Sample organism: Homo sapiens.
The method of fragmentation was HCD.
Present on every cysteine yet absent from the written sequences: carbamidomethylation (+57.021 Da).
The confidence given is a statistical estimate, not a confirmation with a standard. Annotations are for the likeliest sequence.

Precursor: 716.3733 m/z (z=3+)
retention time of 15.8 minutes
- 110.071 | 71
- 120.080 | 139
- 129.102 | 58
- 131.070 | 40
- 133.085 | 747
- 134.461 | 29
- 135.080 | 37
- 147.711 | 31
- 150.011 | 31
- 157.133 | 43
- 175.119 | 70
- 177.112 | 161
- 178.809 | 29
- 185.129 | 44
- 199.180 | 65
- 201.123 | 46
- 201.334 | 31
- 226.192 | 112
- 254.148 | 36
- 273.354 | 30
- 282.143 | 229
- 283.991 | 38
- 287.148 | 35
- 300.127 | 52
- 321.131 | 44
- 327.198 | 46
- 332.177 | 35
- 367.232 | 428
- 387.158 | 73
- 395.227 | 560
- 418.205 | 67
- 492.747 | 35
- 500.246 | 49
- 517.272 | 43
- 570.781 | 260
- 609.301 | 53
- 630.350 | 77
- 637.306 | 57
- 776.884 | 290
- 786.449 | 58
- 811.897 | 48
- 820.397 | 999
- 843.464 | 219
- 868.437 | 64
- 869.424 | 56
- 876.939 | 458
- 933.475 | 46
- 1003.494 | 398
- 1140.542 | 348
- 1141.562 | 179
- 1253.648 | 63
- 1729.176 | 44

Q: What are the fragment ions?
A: y1 (175.119) | y3 (418.205) | y4 (517.272) | y5 (630.350) | y7 (786.449) | y8 (843.464) | y9 (1003.494) | y10 (1140.542) | y10^2 (570.781) | y11 (1253.648) | y14^2 (776.884) | y15^2 (820.397) | y16^2 (876.939) | y17^2 (933.475) | b3 (282.143) | b4 (395.227) | y4-NH3 (500.246) | y15-NH3^2 (811.897) | y16-NH3^2 (868.437) | a3 (254.148) | a4 (367.232) | internal AL-CO (157.133) | internal AL (185.129) | internal LS (201.123) | internal GNQ (300.127) | internal LVN (327.198) | internal SGNQ (387.158) | imm. H (110.071)

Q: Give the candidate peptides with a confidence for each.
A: (pyro)-QVALLSGNQLHCGGVLVNER
Probability: 99%

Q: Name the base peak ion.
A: The ion y15^2 accounts for m/z 820.397: the last 15 residues (SGNQLHCGGVLVNER), charge 2+.

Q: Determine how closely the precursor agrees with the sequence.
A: The error is +1.3 ppm relative to the theoretical m/z of 716.3724.

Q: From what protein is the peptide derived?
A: Kallikrein-7 (KLK7, P49862), residues 44 to 63.